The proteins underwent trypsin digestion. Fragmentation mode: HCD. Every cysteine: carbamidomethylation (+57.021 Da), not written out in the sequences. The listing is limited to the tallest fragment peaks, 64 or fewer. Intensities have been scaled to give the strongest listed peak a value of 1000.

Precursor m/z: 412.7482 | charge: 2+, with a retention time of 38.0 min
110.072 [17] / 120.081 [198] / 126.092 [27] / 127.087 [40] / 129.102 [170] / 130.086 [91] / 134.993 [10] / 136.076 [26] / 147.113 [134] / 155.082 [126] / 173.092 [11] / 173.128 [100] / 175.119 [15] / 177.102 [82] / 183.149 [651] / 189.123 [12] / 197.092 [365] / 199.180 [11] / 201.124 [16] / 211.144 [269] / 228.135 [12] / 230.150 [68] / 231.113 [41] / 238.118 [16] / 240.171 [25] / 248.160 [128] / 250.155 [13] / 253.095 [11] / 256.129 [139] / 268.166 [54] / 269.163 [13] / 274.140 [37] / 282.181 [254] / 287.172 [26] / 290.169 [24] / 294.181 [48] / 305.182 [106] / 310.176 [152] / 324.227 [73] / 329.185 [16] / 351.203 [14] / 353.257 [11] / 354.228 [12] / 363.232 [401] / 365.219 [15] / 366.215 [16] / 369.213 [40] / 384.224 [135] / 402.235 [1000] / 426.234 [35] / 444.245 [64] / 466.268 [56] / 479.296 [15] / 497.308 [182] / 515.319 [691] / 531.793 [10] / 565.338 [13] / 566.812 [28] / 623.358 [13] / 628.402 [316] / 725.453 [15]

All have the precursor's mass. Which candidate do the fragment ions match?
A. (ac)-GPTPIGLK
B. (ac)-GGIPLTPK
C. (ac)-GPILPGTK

(ac)-GPILPGTK, listed as C. Matches (b and y ions) = 5 for A, 3 for B and 10 for C.

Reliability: 0.99
Peak assignments:
- int. PG-28, 127.087
- y1-18, 129.102
- y1-17, 130.086
- y1, 147.113
- int. PG, 155.082
- int. PI-28, 183.149
- b2, 197.092
- int. PI, 211.144
- y2-18, 230.150
- int. PGT-18, 238.118
- y2, 248.160
- int. PGT, 256.129
- int. LPG, 268.166
- a3, 282.181
- y3-18, 287.172
- y3, 305.182
- b3, 310.176
- int. PIL, 324.227
- y7-18^2+, 354.228
- y7^2+, 363.232
- int. LPGT, 369.213
- y4-18, 384.224
- y4, 402.235
- y5-18, 497.308
- y5, 515.319
- y6, 628.402
- y7, 725.453